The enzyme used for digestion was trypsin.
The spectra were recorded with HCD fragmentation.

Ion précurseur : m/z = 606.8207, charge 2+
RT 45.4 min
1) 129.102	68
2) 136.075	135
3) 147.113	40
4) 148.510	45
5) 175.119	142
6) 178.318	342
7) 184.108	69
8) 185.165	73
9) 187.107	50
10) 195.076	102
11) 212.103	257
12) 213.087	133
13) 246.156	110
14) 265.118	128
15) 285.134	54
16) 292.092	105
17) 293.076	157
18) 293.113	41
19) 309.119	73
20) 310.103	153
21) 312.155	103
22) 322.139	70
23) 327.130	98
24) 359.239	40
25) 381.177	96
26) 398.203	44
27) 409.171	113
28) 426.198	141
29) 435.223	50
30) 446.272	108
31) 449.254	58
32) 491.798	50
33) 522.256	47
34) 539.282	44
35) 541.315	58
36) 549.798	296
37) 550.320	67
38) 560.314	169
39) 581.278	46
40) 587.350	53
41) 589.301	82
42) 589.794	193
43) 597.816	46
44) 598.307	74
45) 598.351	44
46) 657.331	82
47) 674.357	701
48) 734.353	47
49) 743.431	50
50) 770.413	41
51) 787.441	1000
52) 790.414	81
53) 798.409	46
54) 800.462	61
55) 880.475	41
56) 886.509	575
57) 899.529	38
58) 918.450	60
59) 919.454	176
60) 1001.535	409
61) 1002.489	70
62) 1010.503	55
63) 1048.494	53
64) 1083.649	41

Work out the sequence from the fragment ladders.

The precursor ion (m/z 606.8207, charge 2+) has a neutral mass of 1211.627 Da.

Series: y; read from: C-terminus; start: water plus a proton (19.018):
y1 175.119: +156.101 = R
y2 246.156: +71.037 = A
y3 359.239: +113.083 = L/I
y4 446.272: +87.033 = S
y5 560.314: +114.042 = N
y6 674.357: +114.043 = N
y7 787.441: +113.084 = L/I
y8 886.509: +99.068 = V
y9 1001.535: +115.026 = D
Whole peptide (MH+) minus the last y ion: 211.10 = a mass that would fit N + P

b ladder as read from the N-terminus, with a proton (1.007) as the base:
b2 212.103: +211.096 = a mass that would fit N + P
b3 327.130: +115.027 = D
b4 426.198: +99.068 = V
b5 539.282: +113.084 = L/I

Result: (211.096 Da)DVLNNSLAR, incomplete where a mass is shown. Leu and Ile weigh the same, so both are written L.

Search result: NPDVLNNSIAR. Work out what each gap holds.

NP accounts for the 211.096 gap (calc. 211.096).
Total: 1211.626 Da calculated, 1211.627 Da from the precursor.

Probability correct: 99%
Fragment matches: 175.119 is y1 +R | 246.156 is y2 +A | 359.239 is y3 +I | 446.272 is y4 +S | 560.314 is y5 +N | 674.357 is y6 +N | 787.441 is y7 +L | 886.509 is y8 +V | 1001.535 is y9 +D | 549.798 is y10 2+ +P | 212.103 is b2 +NP | 327.130 is b3 +D | 426.198 is b4 +V | 539.282 is b5 +L | 657.331 is y6-NH3 | 770.413 is y7-NH3 | 195.076 is b2-NH3 | 309.119 is b3-H2O | 310.103 is b3-NH3 | 409.171 is b4-NH3 | 522.256 is b5-NH3 | 184.108 is a2 | 398.203 is a4 | 597.816 is prec-H2O 2+ | 598.307 is prec-NH3 2+ | 213.087 is internal PD | 312.155 is internal PDV